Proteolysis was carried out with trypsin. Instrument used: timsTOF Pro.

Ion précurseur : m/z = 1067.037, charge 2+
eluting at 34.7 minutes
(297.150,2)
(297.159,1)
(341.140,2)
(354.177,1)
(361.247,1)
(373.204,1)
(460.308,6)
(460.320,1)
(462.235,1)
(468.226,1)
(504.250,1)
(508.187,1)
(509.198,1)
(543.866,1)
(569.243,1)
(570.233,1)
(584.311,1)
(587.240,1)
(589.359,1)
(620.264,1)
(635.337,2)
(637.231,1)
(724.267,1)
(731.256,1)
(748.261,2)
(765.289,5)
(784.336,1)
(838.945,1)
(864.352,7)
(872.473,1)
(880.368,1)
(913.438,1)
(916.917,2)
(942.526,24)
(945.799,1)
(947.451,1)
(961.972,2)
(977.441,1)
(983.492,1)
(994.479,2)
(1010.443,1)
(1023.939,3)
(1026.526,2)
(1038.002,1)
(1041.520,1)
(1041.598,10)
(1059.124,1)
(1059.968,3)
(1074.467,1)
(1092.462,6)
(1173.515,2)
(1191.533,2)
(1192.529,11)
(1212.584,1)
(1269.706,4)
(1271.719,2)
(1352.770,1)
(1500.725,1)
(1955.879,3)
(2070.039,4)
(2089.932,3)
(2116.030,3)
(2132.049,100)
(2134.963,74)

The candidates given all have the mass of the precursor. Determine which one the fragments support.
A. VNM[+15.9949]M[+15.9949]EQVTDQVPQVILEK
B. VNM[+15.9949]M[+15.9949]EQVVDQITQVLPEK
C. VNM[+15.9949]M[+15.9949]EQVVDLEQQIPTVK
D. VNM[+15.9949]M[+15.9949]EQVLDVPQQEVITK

Candidate D, VNM[+15.9949]M[+15.9949]EQVLDVPQQEVITK.

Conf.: very strong
Peak labels:
  354.177 int. PQQ
  361.247 y3
  460.308 y4
  508.187 b4
  589.359 y5
  637.231 b5
  748.261 b6-NH3
  765.289 b6
  864.352 b7
  913.438 b8-CH4SO
  942.526 y8
  977.441 b8
  1041.598 y9
  1074.467 b9-H2O
  1092.462 b9
  1173.515 b10-H2O
  1191.533 b10
  1269.706 y11